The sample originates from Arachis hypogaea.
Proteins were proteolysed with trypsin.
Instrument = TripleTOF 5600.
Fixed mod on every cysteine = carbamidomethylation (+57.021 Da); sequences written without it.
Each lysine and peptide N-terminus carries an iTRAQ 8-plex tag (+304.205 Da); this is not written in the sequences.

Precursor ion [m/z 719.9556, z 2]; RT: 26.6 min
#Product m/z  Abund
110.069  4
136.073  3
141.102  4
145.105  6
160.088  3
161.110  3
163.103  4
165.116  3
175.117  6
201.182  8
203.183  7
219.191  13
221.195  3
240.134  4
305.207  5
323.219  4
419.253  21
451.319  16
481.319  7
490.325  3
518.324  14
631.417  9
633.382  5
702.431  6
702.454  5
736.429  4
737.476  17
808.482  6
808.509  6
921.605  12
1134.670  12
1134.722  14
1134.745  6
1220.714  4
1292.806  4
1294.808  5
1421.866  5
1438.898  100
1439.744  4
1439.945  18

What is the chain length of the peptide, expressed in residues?
The peptide is 11 residues long.

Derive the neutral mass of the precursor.
With 1.00728 as the proton mass, (m/z − 1.00728) × 2 = 1437.897 Da.

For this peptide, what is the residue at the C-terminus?
Arginine, written R.

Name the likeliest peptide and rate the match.
NVLAPAAPILR
Chance of being right: 99%
Alternatives: none

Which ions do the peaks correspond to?
b1 at 419.25, y7 at 737.48, b2 at 518.32, y9 at 921.61, b9-17 at 1134.67, b3 at 631.42, y4-17 at 481.32, y8 at 808.51, y1 at 175.12, b4 at 702.45, int(APA) at 240.13, a2 at 490.33

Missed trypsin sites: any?
None.